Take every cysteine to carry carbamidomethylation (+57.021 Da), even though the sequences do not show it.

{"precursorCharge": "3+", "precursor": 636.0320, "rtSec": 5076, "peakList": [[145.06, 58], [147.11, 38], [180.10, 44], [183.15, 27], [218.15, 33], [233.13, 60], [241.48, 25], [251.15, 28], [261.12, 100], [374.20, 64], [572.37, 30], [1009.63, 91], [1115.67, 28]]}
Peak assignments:
147.11	y1 +K
218.15	y2 +A
572.37	y6
1009.63	y10
145.06	b2 +SG
233.13	internal PY-CO
251.15	internal IH
261.12	internal PY
374.20	internal PYI
Putative IDs:
1. SGEPYIIHPIQVAGILAK, strong, 90%
Molecular formula: C89H144N22O24 | Mass error: +0.9 ppm | Intensity explained: 80% | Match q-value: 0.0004 | Source protein: GTP diphosphokinase (relA, A0A0H2UR16) | Position in protein: 46-63 | Species: Streptococcus pneumoniae | Order taken from the database: S1-G2, E3-H8, P9-V12, A13-L16

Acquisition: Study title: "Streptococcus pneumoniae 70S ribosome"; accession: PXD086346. Organism of origin: Streptococcus pneumoniae TIGR4. Recorded for this sample: strain: TIGR4; material: purified 70S ribosome; extract: in-gel trypsin digest, three gel slices. The proteins had been digested by trypsin. Instrument: Q Exactive HF.